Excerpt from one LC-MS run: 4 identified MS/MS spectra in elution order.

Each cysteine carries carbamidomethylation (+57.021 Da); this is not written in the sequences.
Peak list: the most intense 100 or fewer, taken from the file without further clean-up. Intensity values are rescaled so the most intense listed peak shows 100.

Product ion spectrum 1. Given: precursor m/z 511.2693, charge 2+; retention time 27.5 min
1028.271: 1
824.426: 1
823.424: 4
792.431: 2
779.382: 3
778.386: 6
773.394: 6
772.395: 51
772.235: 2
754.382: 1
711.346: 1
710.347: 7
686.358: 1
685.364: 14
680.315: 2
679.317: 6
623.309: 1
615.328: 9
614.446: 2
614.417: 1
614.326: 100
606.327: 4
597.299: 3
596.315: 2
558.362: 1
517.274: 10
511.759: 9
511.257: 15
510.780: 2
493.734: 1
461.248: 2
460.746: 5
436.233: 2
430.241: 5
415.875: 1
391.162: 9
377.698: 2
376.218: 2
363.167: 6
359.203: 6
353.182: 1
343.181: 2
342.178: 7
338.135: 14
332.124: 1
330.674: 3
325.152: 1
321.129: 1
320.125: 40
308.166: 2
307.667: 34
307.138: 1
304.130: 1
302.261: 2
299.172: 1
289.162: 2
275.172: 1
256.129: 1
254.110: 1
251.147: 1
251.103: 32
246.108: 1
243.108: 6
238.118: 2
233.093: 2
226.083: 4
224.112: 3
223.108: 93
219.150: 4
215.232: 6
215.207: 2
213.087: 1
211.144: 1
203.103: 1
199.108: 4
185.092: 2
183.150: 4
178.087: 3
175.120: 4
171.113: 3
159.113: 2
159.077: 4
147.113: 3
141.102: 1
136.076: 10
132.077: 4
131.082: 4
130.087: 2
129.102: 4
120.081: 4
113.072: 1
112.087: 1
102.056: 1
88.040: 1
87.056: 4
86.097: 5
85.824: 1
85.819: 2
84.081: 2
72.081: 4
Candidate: TPISYNAQK
P(correct): 90%
Could also be: none in contention
Modified residues: none | Intensity explained: 9%
Annotation:
mz,ion
84.081,K-NH3 immonium
86.097,L/I immonium
87.056,N immonium
129.102,y1-H2O+
130.087,y1-NH3+
136.076,Y immonium
147.113,y1+
171.113,a2+
199.108,b2+
275.172,y2+
460.746,y8++
461.248,y8++ isotope
623.309,y5+
710.347,y6+
711.346,y6+ isotope
823.424,y7+
824.426,y7+ isotope
Probable co-eluting peptide: SYSAPSAPSR (2+), giving y1+ 175.120, b2+ 251.103, b3+ 338.135, y3+ 359.203, y4+ 430.241, y5+ 517.274, y6+ 614.326, y7+ 685.364, y8+ 772.395

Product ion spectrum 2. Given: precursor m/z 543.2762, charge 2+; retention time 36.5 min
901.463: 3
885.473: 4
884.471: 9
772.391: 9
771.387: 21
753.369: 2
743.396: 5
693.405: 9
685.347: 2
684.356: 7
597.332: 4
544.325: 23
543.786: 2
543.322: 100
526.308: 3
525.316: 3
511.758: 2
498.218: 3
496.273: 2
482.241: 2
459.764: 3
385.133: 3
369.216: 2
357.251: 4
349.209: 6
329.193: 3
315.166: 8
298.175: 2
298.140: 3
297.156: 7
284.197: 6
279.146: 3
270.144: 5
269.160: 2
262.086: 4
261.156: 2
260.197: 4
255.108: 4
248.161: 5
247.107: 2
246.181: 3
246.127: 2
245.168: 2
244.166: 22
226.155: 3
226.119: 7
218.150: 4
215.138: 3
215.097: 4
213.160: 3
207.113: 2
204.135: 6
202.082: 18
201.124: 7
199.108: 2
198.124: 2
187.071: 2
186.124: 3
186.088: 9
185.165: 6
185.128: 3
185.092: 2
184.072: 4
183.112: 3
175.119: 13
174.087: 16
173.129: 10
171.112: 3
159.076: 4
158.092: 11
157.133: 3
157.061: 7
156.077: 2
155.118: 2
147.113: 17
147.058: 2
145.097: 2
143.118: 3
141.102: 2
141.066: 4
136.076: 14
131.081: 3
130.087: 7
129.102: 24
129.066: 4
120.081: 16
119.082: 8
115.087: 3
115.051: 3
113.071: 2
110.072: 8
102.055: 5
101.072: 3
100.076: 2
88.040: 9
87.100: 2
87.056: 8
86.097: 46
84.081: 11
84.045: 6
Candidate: NSLSSTFTTK
P(correct): 99%
Could also be: none in contention
Modified residues: none | Intensity explained: 36%
Annotation:
mz,ion
84.081,K-NH3 immonium
86.097,L/I immonium
87.056,a1+
87.100,L/I immonium isotope
120.081,F immonium
129.102,y1-H2O+
130.087,y1-NH3+
147.113,y1+
174.087,a2+
184.072,b2-H2O+
202.082,b2+
248.161,y2+
297.156,b3-H2O+
298.140,b3-NH3+
315.166,b3+
349.209,y3+
496.273,y4+
684.356,y6+
771.387,y7+
772.391,y7+ isotope
884.471,y8+
885.473,y8+ isotope

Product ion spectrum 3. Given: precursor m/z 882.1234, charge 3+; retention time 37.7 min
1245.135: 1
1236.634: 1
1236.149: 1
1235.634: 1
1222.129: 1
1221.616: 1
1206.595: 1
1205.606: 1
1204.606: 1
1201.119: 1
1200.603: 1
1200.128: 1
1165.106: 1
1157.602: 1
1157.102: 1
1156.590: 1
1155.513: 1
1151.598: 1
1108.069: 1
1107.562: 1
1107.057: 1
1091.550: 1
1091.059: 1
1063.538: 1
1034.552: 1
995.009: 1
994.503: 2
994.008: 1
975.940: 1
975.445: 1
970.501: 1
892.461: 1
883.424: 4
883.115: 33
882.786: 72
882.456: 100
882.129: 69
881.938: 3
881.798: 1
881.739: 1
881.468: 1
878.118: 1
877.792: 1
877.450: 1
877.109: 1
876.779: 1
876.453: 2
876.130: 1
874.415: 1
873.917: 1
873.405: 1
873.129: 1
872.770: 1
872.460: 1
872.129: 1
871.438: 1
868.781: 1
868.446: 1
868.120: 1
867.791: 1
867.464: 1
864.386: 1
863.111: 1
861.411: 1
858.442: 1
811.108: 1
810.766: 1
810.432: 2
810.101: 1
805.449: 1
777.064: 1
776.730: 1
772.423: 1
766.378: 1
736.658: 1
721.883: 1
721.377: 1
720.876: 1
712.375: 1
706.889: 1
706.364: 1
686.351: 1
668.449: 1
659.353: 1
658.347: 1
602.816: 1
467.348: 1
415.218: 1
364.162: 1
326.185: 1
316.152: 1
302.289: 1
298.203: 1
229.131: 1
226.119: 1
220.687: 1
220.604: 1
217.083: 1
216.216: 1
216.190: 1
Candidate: SEVVSRPQSQVSRPQSSVAGNFAAR
P(correct): 90%
Could also be: none in contention
Modified residues: none | Intensity explained: 92%
Annotation:
mz,ion
217.083,b2+
226.119,int. PQ
229.131,y2-NH3+
316.152,b3+
415.218,b4+
602.816,y12++
658.347,b6+
659.353,b6+ isotope
706.364,y7+
712.375,b13-NH3++
720.876,b13++
721.377,b13++ isotope
721.883,b13++ 2nd isotope
805.449,y8+
810.101,y23+++
810.432,y23+++ isotope
810.766,y23+++ 2nd isotope
811.108,y23+++ 3rd isotope
876.130,prec-H2O+++
876.453,prec-NH3+++
876.779,prec-NH3+++ isotope
877.109,prec-NH3+++ 2nd isotope
877.450,prec-NH3+++ 3rd isotope
882.129,prec+++
882.456,prec+++ isotope
882.786,prec+++ 2nd isotope
883.115,prec+++ 3rd isotope
892.461,y9+
970.501,b9+
994.008,y19++
994.503,y19++ isotope
995.009,y19++ 2nd isotope
1063.538,y20-NH3++
1091.059,b21++
1107.057,y21-NH3++
1107.562,y21-NH3++ isotope
1108.069,y21-NH3++ 2nd isotope
1156.590,y22-NH3++
1157.102,y22-NH3++ isotope
1157.602,y22-NH3++ 2nd isotope
1165.106,y22++
1200.128,b23++
1204.606,y12+
1205.606,y12+ isotope
1235.634,b24++

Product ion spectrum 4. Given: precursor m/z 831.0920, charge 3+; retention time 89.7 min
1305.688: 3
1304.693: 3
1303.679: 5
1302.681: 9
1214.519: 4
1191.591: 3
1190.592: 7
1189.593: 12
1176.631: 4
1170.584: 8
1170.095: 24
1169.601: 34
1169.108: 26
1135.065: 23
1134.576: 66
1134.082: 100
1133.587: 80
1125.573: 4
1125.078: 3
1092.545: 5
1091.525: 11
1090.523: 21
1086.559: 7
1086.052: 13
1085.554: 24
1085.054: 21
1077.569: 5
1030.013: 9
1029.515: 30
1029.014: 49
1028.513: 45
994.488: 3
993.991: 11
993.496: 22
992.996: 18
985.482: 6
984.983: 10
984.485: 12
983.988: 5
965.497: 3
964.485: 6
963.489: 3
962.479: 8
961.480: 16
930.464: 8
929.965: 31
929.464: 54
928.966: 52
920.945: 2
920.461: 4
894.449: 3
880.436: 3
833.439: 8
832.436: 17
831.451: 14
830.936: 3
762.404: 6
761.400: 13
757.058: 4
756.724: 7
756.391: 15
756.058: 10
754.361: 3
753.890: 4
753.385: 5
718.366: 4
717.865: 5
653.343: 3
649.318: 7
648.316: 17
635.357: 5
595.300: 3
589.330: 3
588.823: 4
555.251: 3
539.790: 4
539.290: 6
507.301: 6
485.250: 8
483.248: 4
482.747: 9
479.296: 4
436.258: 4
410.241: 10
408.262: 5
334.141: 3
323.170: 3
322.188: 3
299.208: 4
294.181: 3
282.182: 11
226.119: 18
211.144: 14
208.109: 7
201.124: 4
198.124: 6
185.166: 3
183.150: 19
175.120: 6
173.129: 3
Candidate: GPAPLAQPGREDIVEEALYYFR
P(correct): 99%
Could also be: none in contention
Modified residues: none | Intensity explained: 86%
Annotation:
mz,ion
175.120,y1+
183.150,int. PL-CO
198.124,a3+
208.109,b3-H2O+
211.144,int. PL
226.119,b3+
282.182,int. APL
322.188,y2+
323.170,b4+
408.262,a5+
410.241,int. PLAQ
436.258,b5+
479.296,a6+
485.250,y3+
507.301,b6+
555.251,int. PGRED
595.300,b12++
635.357,b7+
648.316,y4+
649.318,y4+ isotope
756.058,y19+++
756.391,y19+++ isotope
756.724,y19+++ 2nd isotope
757.058,y19+++ 3rd isotope
761.400,y5+
762.404,y5+ isotope
880.436,y14++
920.461,y15-NH3++
928.966,y15++
929.464,y15++ isotope
929.965,y15++ 2nd isotope
930.464,y15++ 3rd isotope
961.480,y7+
962.479,y7+ isotope
963.489,y7+ 2nd isotope
983.988,y16-H2O++
984.485,y16-NH3++
984.983,y16-NH3++ isotope
985.482,y16-NH3++ 2nd isotope
992.996,y16++
993.496,y16++ isotope
993.991,y16++ 2nd isotope
994.488,y16++ 3rd isotope
1028.513,y17++
1029.014,y17++ isotope
1029.515,y17++ 2nd isotope
1030.013,y17++ 3rd isotope
1085.054,y18++
1085.554,y18++ isotope
1086.052,y18++ 2nd isotope
1086.559,y18++ 3rd isotope
1090.523,y8+
1091.525,y8+ isotope
1125.078,y19-NH3++
1125.573,y19-NH3++ isotope
1133.587,y19++
1134.082,y19++ isotope
1134.576,y19++ 2nd isotope
1169.108,y20++
1169.601,y20++ isotope
1170.095,y20++ 2nd isotope
1189.593,b12+
1190.592,b12+ isotope
1191.591,b12+ 2nd isotope
1302.681,b13+
1303.679,b13+ isotope
1304.693,b13+ 2nd isotope
1305.688,b13+ 3rd isotope

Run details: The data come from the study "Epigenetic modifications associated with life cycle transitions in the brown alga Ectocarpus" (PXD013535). The sample analysed here came from Ectocarpus siliculosus. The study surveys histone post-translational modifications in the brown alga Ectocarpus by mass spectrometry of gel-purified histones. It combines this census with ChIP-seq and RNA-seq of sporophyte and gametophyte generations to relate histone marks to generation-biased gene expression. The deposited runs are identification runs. Recorded for this sample: strain: Ec32; material: histones from isolated nuclei; extract: acid-extracted histones, SDS-PAGE gel band, protease digest. Digest: trypsin. MS instrument: Q Exactive HF-X | fragmentation: HCD.